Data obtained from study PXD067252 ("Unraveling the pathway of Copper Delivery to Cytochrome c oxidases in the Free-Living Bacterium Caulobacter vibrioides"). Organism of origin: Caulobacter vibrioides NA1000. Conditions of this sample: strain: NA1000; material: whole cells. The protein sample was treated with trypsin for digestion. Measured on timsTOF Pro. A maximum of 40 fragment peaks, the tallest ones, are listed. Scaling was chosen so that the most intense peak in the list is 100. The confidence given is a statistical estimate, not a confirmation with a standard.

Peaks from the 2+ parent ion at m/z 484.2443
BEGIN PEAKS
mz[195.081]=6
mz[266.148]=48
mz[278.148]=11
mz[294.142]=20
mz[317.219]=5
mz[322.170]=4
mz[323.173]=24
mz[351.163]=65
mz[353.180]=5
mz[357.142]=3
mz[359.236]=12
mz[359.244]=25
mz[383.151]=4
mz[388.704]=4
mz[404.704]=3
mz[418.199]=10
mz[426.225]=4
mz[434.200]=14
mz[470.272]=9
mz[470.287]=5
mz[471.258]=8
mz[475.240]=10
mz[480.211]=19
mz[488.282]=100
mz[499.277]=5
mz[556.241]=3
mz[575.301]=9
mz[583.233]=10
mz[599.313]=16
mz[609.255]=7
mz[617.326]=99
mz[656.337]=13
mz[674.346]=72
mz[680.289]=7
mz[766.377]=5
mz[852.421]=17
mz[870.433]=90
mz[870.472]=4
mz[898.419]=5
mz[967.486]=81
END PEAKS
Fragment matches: 359.244 -> y3+ +AIR | 609.255 -> b6+ | 680.289 -> b7+ +A | 599.313 -> y6-NH3+ | 475.240 -> precursor-H2O++ | 967.486 -> precursor+
Best match: TSYDAAAIR
ID confidence: good
Monoisotopic mass: 966.4771 Da
Matched intensity: 17%
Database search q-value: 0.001
Measured neutral mass: 966.474 Da